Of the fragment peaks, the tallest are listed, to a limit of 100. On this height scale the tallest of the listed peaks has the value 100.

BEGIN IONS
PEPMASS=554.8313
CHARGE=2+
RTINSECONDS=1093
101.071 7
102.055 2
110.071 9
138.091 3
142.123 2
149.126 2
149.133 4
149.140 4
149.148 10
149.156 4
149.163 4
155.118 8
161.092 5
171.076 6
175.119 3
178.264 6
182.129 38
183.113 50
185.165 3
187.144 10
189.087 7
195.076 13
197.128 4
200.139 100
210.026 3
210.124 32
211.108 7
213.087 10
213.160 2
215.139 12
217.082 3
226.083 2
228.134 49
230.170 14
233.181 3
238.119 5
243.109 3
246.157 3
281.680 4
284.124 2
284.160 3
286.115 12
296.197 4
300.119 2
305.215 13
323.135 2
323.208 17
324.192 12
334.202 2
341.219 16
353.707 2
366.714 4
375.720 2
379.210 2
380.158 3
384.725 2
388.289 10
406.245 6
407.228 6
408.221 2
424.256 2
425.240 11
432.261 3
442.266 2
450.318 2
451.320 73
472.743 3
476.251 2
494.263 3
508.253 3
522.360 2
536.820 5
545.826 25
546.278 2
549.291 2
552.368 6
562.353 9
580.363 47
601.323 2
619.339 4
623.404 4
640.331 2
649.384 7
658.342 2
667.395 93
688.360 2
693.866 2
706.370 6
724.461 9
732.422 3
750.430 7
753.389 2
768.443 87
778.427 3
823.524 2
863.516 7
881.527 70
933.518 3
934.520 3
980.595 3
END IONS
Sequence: QVLTSEK(tmtpro)
ID confidence: 0.99
Modified residues: a TMTpro tag on K7
Calculated monoisotopic mass: 1107.6460 Da
Bond coverage: 6 of 6
Protein match: Complement C3 (C3, P01027)
Protein positions: 68-74
Observed mass: 1107.648 Da
Residues whose order the peaks leave open: none
Fragment ions: 451.320 y1, 580.363 y2, 667.395 y3, 768.443 y4, 384.725 y4^2, 881.527 y5, 980.595 y6, 228.134 b2, 341.219 b3, 442.266 b4, 658.342 b6, 562.353 y2-H2O, 649.384 y3-H2O, 750.430 y4-H2O, 375.720 y4-H2O^2, 863.516 y5-H2O, 432.261 y5-H2O^2, 210.124 b2-H2O, 211.108 b2-NH3, 323.208 b3-H2O, 324.192 b3-NH3, 424.256 b4-H2O, 425.240 b4-NH3, 640.331 b6-H2O, 101.071 a1, 200.139 a2, 545.826 parent-H2O^2, 161.092 int. TS-CO, 171.076 int. TS-H2O, 185.165 int. VL-CO, 187.144 int. LT-CO, 189.087 int. TS, 197.128 int. LT-H2O, 213.160 int. VL, 215.139 int. LT, 217.082 int. SE, 102.055 immonium E, 305.215 tag ion

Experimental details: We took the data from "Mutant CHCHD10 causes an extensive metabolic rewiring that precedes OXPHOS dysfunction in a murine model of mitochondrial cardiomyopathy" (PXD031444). The sample was prepared from Mus musculus. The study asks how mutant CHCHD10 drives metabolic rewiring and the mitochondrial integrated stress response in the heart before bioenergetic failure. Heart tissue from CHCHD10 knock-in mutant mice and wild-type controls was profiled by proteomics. Recorded for this sample: material: heart. The peptides come from proteins digested with trypsin. Data were collected with HCD fragmentation on Orbitrap Fusion Lumos.